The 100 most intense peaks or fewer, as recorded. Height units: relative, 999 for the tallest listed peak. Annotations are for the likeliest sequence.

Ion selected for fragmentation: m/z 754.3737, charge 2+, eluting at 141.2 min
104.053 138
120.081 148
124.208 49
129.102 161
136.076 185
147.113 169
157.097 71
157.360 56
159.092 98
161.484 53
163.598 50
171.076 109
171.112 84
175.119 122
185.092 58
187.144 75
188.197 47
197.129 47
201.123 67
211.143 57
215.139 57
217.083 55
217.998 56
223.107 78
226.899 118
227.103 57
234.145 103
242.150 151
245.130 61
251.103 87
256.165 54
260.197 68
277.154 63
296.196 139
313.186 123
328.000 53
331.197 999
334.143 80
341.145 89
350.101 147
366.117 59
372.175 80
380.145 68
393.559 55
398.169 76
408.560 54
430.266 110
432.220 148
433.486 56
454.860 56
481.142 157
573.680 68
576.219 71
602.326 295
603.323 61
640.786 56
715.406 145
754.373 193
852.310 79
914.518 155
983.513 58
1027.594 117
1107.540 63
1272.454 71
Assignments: [(147.113, "y1"), (234.145, "y2"), (331.197, "y3"), (430.266, "y4"), (914.518, "y8"), (1027.594, "y9"), (350.101, "b3"), (481.142, "b4"), (852.310, "b7"), (129.102, "y1-H2O"), (313.186, "y3-H2O"), (576.219, "b5-H2O"), (754.373, "precursor^2+"), (366.117, "internal SM[Oxidation]M"), (372.175, "internal IEE"), (104.053, "immonium M")]
ID: DSM[Oxidation]MIEELLVPSK
P(correct): 0.90
Other contenders: DSMM[Oxidation]IEELLVPSK (0.10)
Too few site-determining ions to place the modification firmly.
Elemental formula: C64H110N14O23S2; Monoisotopic mass: 1506.7310 Da; Error: +1.2 ppm; Intensity explained: 42%; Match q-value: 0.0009

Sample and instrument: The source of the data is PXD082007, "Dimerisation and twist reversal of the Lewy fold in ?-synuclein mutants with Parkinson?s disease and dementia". The sample was taken from Homo sapiens. Proteins were cut into peptides with trypsin. Method used for fragmentation: HCD.